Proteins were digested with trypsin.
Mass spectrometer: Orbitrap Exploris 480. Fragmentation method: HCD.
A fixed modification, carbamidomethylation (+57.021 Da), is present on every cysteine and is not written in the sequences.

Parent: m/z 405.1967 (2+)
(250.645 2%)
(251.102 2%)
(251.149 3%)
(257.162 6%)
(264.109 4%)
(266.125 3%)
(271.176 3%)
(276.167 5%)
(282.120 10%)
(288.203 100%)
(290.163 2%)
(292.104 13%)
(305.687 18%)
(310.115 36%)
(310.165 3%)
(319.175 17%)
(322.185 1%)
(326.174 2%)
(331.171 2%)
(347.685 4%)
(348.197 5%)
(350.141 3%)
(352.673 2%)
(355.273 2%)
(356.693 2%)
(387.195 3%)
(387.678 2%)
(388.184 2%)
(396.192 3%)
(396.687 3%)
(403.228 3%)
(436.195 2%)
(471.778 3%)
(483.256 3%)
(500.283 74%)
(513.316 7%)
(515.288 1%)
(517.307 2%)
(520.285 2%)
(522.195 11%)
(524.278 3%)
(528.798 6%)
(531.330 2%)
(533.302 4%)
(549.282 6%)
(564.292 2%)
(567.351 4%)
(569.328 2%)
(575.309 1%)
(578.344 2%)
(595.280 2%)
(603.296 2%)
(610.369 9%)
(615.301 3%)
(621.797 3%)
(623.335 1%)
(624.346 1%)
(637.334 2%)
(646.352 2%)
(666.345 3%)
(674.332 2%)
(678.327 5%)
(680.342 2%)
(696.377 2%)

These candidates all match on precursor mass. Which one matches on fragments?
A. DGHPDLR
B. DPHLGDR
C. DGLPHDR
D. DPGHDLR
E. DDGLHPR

A, i.e. DGHPDLR. In terms of matched b and y ions, the counts are 8 for A, 2 for B, 3 for C, 4 for D and 1 for E.

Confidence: 0.98
Ion assignments: 250.645 y4(2+), 271.176 y2-NH3, 282.120 a3, 288.203 y2, 292.104 b3-H2O, 310.115 b3, 319.175 y5(2+), 326.174 internal PDL, 347.685 y6(2+), 396.192 precursor-H2O(2+), 396.687 precursor-NH3(2+), 403.228 y3, 483.256 y4-NH3, 500.283 y4, 522.195 b5